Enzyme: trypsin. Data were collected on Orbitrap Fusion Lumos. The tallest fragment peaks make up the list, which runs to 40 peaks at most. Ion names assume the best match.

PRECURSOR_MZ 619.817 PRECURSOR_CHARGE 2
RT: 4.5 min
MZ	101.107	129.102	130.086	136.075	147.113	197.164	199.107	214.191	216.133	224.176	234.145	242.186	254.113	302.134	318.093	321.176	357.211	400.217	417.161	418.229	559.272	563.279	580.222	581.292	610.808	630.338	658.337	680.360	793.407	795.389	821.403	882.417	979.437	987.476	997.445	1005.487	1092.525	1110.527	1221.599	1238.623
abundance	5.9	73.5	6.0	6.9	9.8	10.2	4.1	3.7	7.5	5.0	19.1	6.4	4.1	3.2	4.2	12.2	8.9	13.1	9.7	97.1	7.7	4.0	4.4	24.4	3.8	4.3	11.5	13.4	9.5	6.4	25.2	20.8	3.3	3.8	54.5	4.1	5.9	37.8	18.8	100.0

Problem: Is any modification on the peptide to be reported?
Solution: Negative.

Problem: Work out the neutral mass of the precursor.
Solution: First m/z − 1.00728, then × 2: 1237.619 Da.

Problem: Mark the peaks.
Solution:
  147.113 y1 +K
  234.145 y2 +S
  321.176 y3 +S
  418.229 y4 +P
  581.292 y5 +Y
  680.360 y6 +V
  795.389 y7 +D
  882.417 y8 +S
  997.445 y9 +D
  1110.527 y10 +L
  242.186 b2 +KL
  357.211 b3 +D
  559.272 b5 +SD
  658.337 b6 +V
  821.403 b7 +Y
  1005.487 b9 +PS
  1092.525 b10 +S
  129.102 y1-H2O
  130.086 y1-NH3
  216.133 y2-H2O
  400.217 y4-H2O
  563.279 y5-H2O
  979.437 y9-H2O
  224.176 b2-H2O
  987.476 b9-H2O
  101.107 a1
  214.191 a2
  793.407 a7
  610.808 prec-H2O²⁺
  1238.623 prec
  302.134 int SDV
  318.093 int DSD
  417.161 int DSDV
  136.075 Imm-Y

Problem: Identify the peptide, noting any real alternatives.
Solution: KLDSDVYPSSK (99%)

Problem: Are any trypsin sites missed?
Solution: The peptide has 1, after K1.